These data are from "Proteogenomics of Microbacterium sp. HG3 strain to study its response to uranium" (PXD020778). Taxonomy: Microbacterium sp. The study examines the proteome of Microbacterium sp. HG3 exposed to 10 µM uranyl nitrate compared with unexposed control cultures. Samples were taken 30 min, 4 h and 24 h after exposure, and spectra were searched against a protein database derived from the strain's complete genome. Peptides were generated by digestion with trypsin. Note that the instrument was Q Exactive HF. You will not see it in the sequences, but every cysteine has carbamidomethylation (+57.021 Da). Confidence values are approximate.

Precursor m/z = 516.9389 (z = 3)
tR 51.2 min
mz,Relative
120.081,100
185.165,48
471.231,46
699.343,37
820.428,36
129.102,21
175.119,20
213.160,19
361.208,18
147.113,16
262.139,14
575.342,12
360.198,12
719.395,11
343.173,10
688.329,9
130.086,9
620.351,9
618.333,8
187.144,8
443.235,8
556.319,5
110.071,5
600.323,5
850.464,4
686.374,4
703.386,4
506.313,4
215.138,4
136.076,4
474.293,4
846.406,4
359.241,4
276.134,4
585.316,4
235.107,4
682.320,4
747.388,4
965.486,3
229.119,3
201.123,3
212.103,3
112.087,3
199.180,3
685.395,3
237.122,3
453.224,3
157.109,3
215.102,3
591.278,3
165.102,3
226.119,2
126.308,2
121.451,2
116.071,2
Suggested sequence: RGEQIDFQTIVDK
Posterior probability: 99%
Lower-ranked matches: none
Mods: none | Molecular formula: C67H109N19O23 | Monoisotopic mass: 1547.7944 Da | Precursor error: +0.3 ppm | Intensity explained: 72% | Backbone bonds with an ion: 10 of 12 | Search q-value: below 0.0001
Annotation: 147.113 y1+ | 262.139 y2+ | 361.208 y3+ | 474.293 y4+ | 575.342 y5+ | 850.464 y7+ | 965.486 y8+ | 343.173 b3+ | 471.231 b4+ | 699.343 b6+ | 846.406 b7+ | 129.102 y1-H2O+ | 130.086 y1-NH3+ | 685.395 y6-H2O+ | 686.374 y6-NH3+ | 688.329 y12-NH3++ | 453.224 b4-H2O+ | 682.320 b6-NH3+ | 443.235 a4+ | 185.165 int IV-CO | 187.144 int TI-CO | 201.123 int ID-CO | 213.160 int IV | 215.102 int VD | 215.138 int TI | 229.119 int ID | 276.134 int FQ | 112.087 Imm-R-NH3 | 120.081 Imm-F